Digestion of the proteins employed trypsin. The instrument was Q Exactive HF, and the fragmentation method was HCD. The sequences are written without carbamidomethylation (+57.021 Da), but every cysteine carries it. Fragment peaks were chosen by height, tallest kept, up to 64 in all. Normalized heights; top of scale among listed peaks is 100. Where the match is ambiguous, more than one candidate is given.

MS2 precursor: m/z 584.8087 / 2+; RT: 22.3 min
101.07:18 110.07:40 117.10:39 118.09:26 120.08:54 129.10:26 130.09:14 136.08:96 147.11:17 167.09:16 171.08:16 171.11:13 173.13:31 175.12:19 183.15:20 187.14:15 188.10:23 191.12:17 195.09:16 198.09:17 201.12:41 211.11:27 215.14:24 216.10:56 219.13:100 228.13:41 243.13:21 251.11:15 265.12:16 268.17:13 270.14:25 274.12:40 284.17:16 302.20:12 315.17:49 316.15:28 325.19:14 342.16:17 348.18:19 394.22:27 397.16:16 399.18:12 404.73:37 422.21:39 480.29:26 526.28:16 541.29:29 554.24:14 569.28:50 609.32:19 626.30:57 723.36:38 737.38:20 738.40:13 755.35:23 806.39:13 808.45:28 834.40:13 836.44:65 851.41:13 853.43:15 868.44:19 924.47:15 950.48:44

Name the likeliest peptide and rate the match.
VQGHFGPLNTV, 99%

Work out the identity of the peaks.
ion	m/z
imm Q	101.07
imm H	110.07
y1	118.09
imm F	120.08
internal GH-CO	167.09
internal NT-CO	188.10
internal GH	195.09
internal NT-H2O	198.09
y2-H2O	201.12
b2-NH3	211.11
internal NT	216.10
y2	219.13
b2	228.13
internal GPL	268.17
y3-H2O	315.17
y3-NH3	316.15
internal PLN	325.19
internal GHF	342.16
a4	394.22
internal GHFG	399.18
b4	422.21
a5	541.29
b5	569.28
b6	626.30
b7	723.36
a8	808.45
b8	836.44
b9	950.48

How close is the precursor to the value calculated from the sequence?
The theoretical m/z is 584.8091, which gives an error of -0.7 ppm.